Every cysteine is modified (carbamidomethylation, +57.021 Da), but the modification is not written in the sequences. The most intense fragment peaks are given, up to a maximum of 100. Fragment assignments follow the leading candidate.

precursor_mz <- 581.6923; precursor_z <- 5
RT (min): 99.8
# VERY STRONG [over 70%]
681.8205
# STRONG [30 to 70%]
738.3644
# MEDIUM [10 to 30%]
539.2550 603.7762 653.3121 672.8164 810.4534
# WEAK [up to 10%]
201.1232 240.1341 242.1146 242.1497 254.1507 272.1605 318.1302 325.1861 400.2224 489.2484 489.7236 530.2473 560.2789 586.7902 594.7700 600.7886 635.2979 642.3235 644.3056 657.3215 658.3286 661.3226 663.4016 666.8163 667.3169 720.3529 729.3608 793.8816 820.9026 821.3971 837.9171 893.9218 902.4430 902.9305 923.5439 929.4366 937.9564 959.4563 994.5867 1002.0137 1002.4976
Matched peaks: no ion series assigned
Putative IDs: unknown

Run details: Sample from Arabidopsis thaliana. Recorded for this sample: strain: Col-0; material: roots; treatment: naphthyl acetic acid; dose: 5 µM; time: 3 days after treatment (17 days growth); medium: 0.3x Murashige and Skoog, 1% sucrose, liquid; extract: anti-GFP co-immunoprecipitation of crosslinked microsomes. Digestion enzyme: trypsin. The measurements were made on Q Exactive.